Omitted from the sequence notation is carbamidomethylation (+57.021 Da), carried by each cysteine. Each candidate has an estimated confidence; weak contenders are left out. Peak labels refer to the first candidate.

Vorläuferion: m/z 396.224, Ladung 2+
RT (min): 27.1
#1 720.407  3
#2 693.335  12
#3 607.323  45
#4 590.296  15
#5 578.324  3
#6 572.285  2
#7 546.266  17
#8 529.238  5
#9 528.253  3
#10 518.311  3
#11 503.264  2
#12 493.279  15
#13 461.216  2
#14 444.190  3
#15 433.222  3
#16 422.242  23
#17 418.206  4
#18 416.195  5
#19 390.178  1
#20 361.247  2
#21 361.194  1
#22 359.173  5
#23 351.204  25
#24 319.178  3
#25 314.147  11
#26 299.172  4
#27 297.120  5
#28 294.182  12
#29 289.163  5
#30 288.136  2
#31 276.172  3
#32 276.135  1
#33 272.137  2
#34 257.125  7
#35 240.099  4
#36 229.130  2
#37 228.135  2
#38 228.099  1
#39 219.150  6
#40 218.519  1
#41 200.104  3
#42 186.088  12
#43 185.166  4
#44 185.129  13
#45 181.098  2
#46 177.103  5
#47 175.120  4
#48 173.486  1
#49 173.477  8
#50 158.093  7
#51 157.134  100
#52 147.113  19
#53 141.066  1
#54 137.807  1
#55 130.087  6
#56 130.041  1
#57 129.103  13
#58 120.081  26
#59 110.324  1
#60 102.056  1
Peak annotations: 147.113 y1 +K | 294.182 y2 +F | 351.204 y3 +G | 422.242 y4 +A | 493.279 y5 +A | 607.323 y6 +N | 720.407 y7 +I | 185.129 b2 +AI | 299.172 b3 +N | 129.103 y1-H2O | 130.087 y1-NH3 | 276.172 y2-H2O | 590.296 y6-NH3 | 157.134 a2 | 158.093 internal-NA-CO | 186.088 internal-NA | 200.104 internal-AAG | 228.135 internal-IN | 257.125 internal-NAA | 276.135 internal-AGF | 314.147 internal-NAAG | 120.081 F immonium
Putative peptide: AINAAGFK
Match probability: 99%
Backbone bonds with an ion: 7 of 7
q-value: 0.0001
Protein match: Small ribosomal subunit protein uS11 (rpsK, Q72CF6)
Location: 99-106
Organism: Nitratidesulfovibrio vulgaris
Observed mass: 790.433 Da
Order not shown by the fragments: none

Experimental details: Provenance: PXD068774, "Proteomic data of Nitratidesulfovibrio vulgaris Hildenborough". Sample from Nitratidesulfovibrio vulgaris str. Hildenborough. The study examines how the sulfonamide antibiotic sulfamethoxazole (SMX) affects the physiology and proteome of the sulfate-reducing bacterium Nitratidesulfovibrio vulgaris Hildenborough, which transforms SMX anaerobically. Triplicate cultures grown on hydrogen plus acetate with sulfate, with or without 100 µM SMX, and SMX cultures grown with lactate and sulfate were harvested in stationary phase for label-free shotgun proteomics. Sample details: strain: Hildenborough DSM 644; material: whole cell pellet; treatment: no sulfamethoxazole; dose: 0 µM; medium: hydrogen, acetate, sulfate; time: day 31, late stationary phase; extract: tryptic digest of crude extract. The sample was digested using trypsin. Acquisition: HCD on Orbitrap Fusion.